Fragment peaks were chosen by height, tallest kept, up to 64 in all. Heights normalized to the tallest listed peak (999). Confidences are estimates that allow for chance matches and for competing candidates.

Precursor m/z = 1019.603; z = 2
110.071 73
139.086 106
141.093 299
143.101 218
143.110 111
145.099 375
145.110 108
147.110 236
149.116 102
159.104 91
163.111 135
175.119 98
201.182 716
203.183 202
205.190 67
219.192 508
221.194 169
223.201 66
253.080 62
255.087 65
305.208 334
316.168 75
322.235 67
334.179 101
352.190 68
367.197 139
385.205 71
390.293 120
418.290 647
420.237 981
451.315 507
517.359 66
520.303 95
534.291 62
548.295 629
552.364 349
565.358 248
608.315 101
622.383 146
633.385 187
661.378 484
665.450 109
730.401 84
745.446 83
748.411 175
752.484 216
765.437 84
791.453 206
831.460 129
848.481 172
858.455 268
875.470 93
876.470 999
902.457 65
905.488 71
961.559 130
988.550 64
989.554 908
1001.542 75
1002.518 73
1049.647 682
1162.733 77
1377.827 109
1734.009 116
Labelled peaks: int(PTVS) 385.21, b1 420.24, y1 451.32, a2 520.30, b2 548.30, y2 552.36, a3 633.39, b3 661.38, y3 665.45, b4-H2O 730.40, b4 748.41, y4 752.48, b5-H2O 858.46, b5 876.47, a6 961.56, b6 989.55, y7 1049.65, y8 1162.73, y10 1377.83
Proposed peptides: {"(+304.21)-DQISQIPTVSITK(+304.21)": 0.99}
Intensity explained: 49% | Cleavages seen: 10 of 12 | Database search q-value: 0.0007 | From protein: RING-type E3 ubiquitin transferase (C7M84_017591, A0A3R7PFA4) | Residues: 130-142 | Taxon: Penaeus vannamei | Neutral mass: 2037.191 Da

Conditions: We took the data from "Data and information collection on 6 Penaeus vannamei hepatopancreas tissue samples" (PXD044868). The sample was sourced from Penaeus vannamei. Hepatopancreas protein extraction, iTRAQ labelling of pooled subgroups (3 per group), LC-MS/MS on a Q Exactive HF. Sample conditions: material: hepatopancreas; treatment: white spot syndrome virus infection; time: 12 h post infection. The sample was digested using trypsin. Mass spectrometer used: Q Exactive HF.